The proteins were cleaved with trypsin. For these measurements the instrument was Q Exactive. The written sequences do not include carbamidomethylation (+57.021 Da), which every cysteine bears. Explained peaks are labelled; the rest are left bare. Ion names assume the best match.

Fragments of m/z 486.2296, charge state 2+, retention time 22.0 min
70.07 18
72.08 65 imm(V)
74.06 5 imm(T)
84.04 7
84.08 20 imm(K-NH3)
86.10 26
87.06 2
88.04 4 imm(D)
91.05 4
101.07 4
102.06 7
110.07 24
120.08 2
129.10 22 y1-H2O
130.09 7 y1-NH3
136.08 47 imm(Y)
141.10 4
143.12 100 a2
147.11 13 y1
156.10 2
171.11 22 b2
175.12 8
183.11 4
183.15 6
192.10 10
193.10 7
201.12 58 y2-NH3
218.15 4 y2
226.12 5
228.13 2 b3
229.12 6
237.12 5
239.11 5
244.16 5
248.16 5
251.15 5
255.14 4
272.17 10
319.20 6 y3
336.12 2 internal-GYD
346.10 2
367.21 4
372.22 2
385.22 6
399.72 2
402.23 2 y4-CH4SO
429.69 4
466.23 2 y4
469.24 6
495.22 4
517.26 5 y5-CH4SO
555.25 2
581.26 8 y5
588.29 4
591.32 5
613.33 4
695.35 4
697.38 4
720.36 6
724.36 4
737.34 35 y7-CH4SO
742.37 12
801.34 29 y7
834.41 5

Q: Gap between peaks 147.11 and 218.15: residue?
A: The peaks are 71.04 apart, matching alanine (A) with residue mass 71.04.

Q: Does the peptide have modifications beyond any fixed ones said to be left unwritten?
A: Yes - oxidation on M6.

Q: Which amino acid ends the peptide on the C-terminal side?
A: Lysine (K)

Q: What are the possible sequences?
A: AVGYDM[+15.9949]TAK
P(correct): 99%